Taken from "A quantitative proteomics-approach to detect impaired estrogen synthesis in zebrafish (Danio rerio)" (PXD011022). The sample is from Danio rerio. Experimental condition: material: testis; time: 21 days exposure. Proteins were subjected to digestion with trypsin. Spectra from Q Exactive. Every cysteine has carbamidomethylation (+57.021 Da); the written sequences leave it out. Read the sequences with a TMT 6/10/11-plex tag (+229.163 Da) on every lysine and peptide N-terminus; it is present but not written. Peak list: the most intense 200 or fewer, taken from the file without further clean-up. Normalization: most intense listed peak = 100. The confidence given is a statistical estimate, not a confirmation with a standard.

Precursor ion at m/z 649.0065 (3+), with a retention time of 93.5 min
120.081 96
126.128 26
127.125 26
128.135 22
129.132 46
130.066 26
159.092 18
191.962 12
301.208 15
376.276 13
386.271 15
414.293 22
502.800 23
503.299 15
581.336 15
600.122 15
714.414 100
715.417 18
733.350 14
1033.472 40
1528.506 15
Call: AIWNVVNWENVSER
Match confidence: 0.90
Other possibilities: none close
Modified residues: only the fixed ones
Error: -4.1 ppm
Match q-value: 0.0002
Order not shown by the fragments: W3-N4, N7-W8, E9-R14
Fragment annotation: {"126.128": "reporter ion", "127.125": "reporter ion", "128.135": "reporter ion", "129.132": "reporter ion", "159.092": "imm W", "301.208": "b1+", "414.293": "b2+", "714.414": "b4+", "715.417": "b4+ 13C", "733.350": "y6+", "1033.472": "y8+"}